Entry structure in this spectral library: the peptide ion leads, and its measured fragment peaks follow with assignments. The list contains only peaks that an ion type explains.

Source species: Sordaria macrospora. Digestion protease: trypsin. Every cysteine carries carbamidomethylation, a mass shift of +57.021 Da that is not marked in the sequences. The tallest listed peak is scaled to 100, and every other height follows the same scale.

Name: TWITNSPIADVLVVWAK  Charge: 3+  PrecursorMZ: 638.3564
<pre>
147.113 13 y1
159.092 17 imm. W
218.149 17 y2
260.140 49 a2
288.134 85 b2
397.209 19 int. PIAD
401.225 12 b3
404.227 77 y3
503.297 69 y4
602.362 69 y5
685.325 51 b6-H2O
703.333 16 b6
715.454 100 y6
814.503 10 y7
929.537 14 y8
1000.580 80 y9
</pre>
Confidence in the match: 0.99

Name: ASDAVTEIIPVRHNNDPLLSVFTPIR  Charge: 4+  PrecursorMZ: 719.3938
<pre>
211.144 4 int. IP
231.097 11 int. TE
249.124 4 int. FT
256.093 11 b3-H2O
274.103 27 b3
286.140 3 int. DAV
312.154 3 int. VTE-H2O
317.147 5 a4
330.167 3 int. VTE
344.181 15 int. TEI
345.140 23 b4
368.230 9 y3-NH3
373.173 3 int. SDAV
385.255 25 y3
416.214 6 a5
443.249 3 int. VTEI
444.208 8 b5
486.303 28 y4
615.359 7 y5-H2O
633.371 100 y5
656.287 5 b7-H2O
674.299 4 b7
732.440 21 y6
769.373 3 b8-H2O
787.375 6 b8
819.474 70 y7
900.467 3 b9
932.551 25 y8
979.531 5 y17-NH3++
1142.692 32 y10
1732.862 20 b16
1914.993 8 a18
1942.984 25 b18
1975.078 76 y17
2125.104 42 b20-H2O
2201.249 14 y19
</pre>
Confidence in the match: 0.99

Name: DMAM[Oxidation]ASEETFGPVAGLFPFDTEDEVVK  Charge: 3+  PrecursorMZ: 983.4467
<pre>
217.133 4 int. FP-CO
219.080 3 a2
242.149 1 int. AGL
245.127 2 int. FP
246.181 2 y2
247.074 3 b2
254.150 2 int. GPV
268.165 2 int. PVA
318.111 4 b3
325.186 2 int. GPVA
360.154 3 int. PFD
465.146 5 b4
474.293 4 y4
536.183 6 b5
589.317 2 y5
623.216 3 b6
734.251 2 b7-H2O
819.409 9 y7
881.305 3 b8
934.427 13 y8
964.332 5 b9-H2O
1081.501 11 y9
1111.405 6 b10-H2O
1129.416 2 b10
1168.429 6 b11-H2O
1178.557 100 y10
1186.439 13 b11
1325.625 34 y11
1382.538 1 b13
1438.701 2 y12
1495.730 14 y13
1510.604 4 b15
1566.760 3 y14
1567.774 3 y14 M+1
</pre>
Confidence in the match: 0.90
Runners-up: DM[Oxidation]AMASEETFGPVAGLFPFDTEDEVVK, 0.10